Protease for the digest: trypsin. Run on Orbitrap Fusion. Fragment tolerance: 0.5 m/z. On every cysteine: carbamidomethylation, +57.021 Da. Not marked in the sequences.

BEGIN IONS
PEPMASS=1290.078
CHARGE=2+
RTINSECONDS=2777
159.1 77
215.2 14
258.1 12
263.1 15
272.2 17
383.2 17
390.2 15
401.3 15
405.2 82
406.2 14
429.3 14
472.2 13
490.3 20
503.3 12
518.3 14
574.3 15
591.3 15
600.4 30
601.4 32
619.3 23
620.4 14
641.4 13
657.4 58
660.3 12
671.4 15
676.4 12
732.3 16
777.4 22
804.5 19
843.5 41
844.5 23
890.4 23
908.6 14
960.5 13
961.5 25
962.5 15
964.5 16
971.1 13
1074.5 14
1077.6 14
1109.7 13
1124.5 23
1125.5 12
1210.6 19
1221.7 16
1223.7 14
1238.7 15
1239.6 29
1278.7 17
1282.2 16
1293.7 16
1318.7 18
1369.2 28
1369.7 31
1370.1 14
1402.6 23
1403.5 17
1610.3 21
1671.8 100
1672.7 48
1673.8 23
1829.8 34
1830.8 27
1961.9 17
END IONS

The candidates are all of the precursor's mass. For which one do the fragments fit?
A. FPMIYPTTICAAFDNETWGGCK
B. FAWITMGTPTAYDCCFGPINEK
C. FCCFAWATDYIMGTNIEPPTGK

FAWITMGTPTAYDCCFGPINEK, labeled B. Matching b and y ions: 2 for A, 15 for B and 0 for C.

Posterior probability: 0.99
Peak identities: imm W at 159.1; y2-H2O+ at 258.1; y3+ at 390.2; b3+ at 405.2; b3+ isotope at 406.2; a4+ at 490.3; y4+ at 503.3; b4+ at 518.3; a5+ at 591.3; y5+ at 600.4; b5-H2O+ at 601.4; b5+ at 619.3; y6+ at 657.4; b6-H2O+ at 732.3; y7+ at 804.5; b8-H2O+ at 890.4; b8+ at 908.6; y8+ at 964.5; y9+ at 1124.5; y9+ isotope at 1125.5; y10+ at 1239.6; y11+ at 1402.6; y11+ isotope at 1403.5; y14+ at 1671.8; y14+ isotope at 1672.7; y16+ at 1829.8; y16+ isotope at 1830.8; b17-H2O+ at 1961.9